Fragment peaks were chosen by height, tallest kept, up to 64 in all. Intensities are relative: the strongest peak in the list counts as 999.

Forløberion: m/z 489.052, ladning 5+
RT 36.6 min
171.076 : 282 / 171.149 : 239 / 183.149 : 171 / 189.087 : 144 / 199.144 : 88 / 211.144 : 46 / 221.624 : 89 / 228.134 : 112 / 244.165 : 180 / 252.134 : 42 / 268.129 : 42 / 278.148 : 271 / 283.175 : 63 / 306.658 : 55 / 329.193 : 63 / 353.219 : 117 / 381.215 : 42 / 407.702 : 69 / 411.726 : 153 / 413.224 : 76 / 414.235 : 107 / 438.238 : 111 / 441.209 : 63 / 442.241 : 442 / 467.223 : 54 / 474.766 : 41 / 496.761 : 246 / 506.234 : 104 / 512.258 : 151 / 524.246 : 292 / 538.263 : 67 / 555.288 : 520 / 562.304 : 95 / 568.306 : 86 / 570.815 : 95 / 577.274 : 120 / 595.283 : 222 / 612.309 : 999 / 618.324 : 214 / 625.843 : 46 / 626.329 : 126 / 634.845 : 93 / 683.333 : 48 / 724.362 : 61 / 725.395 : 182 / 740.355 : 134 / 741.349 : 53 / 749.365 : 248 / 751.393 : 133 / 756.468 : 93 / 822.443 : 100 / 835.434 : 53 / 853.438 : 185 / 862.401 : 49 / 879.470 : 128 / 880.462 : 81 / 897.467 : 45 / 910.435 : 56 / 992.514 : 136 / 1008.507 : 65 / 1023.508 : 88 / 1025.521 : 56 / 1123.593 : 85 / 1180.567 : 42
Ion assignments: 612.309 = y6; 555.288 = y5; 278.148 = y5^2+; 595.283 = y6-17; 725.395 = b8; 411.726 = b9^2+; 992.514 = b23^2+; 879.470 = b10; 822.443 = b9; 538.263 = y5-17; 441.209 = y4-17; 283.175 = internal GKP; 724.362 = y16-18^2+; 306.658 = y6^2+; 252.134 = internal PGP
Plausible peptides:
- GARGPTGKPGPKGTSGGDGPPGPPGER (60%)

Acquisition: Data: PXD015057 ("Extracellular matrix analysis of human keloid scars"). Sampled organism(s): Homo sapiens. Sample details: material: dermis (de-epithelialized skin); extract: 4 M guanidine hydrochloride (integral ECM fraction). The proteins were cleaved with trypsin. Which instrument? Q Exactive.